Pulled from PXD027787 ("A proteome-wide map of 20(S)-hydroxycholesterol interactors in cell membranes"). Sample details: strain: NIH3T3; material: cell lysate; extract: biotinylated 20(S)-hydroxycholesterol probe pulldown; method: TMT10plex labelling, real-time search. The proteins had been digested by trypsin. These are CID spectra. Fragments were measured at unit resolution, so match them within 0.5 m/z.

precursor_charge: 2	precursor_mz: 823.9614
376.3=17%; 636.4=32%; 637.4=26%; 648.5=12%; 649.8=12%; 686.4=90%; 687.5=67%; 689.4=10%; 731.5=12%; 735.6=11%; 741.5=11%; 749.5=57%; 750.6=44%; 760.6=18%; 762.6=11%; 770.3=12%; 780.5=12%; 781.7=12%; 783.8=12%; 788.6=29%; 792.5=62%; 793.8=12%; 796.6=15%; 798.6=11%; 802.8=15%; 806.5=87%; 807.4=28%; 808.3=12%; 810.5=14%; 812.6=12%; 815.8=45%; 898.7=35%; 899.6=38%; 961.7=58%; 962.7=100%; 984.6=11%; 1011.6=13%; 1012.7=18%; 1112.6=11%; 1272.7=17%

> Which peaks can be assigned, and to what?
376.3 (y1) | 636.4 (y3) | 686.4 (b4) | 731.5 (y4-H2O) | 749.5 (y4) | 815.8 (precursor-NH3++) | 961.7 (y6) | 1011.6 (b7)

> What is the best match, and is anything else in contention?
1) (tmt)-NNLDPDLPYK(tmt) 0.99

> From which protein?
Dehydrogenase/reductase SDR family member 7 (Dhrs7, Q9CXR1), residues 322 to 331.